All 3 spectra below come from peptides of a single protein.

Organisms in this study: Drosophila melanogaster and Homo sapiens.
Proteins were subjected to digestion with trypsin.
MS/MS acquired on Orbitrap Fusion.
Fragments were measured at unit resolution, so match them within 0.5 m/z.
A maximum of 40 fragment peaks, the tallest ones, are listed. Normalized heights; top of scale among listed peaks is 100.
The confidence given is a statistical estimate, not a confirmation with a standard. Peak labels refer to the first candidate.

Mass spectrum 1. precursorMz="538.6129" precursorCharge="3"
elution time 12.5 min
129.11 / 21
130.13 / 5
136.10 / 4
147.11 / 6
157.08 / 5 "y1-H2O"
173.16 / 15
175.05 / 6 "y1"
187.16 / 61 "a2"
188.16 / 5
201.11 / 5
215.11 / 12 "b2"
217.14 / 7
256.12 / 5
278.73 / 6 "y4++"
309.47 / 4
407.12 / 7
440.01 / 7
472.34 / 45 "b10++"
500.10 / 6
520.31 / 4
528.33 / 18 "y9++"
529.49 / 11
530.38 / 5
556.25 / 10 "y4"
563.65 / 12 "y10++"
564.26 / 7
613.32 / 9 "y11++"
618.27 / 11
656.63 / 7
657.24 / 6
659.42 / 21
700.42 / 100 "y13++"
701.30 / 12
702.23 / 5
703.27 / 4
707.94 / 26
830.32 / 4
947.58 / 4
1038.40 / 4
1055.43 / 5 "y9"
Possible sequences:
1. TISSVAPSAEDQRPR (0.99)

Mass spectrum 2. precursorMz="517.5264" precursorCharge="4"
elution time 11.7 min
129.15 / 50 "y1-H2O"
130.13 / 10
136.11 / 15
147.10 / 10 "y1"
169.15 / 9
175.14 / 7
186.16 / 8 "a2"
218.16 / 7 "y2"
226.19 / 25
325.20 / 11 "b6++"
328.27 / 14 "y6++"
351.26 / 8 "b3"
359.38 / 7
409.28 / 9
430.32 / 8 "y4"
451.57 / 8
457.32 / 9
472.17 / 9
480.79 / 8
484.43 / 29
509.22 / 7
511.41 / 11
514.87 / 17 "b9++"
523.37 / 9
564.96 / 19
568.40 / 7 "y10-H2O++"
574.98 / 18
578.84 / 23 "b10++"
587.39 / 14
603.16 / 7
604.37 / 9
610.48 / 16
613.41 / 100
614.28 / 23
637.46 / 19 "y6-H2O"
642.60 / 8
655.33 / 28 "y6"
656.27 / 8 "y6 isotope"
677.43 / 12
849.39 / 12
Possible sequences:
1. NVHLNAHQNQQQPQVIAK (0.99)

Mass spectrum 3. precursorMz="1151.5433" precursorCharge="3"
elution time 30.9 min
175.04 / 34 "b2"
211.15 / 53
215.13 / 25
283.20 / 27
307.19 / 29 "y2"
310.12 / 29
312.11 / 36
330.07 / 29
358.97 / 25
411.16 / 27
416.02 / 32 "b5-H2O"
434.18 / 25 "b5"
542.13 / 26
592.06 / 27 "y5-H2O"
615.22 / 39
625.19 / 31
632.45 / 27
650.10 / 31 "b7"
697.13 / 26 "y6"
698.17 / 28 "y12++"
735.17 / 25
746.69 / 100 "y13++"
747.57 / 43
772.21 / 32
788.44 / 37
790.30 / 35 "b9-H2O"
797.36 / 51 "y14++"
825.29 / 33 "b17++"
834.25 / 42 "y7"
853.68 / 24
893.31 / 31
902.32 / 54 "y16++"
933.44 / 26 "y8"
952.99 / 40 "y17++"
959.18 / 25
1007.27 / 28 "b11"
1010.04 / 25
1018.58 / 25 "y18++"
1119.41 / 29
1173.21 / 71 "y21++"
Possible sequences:
1. SSSTADTSAAQTPLVMTPLTPSIFDVHSSSEC(+57.02)K (0.99)

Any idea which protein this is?
Protein split ends (spen, Q8SX83, Drosophila melanogaster).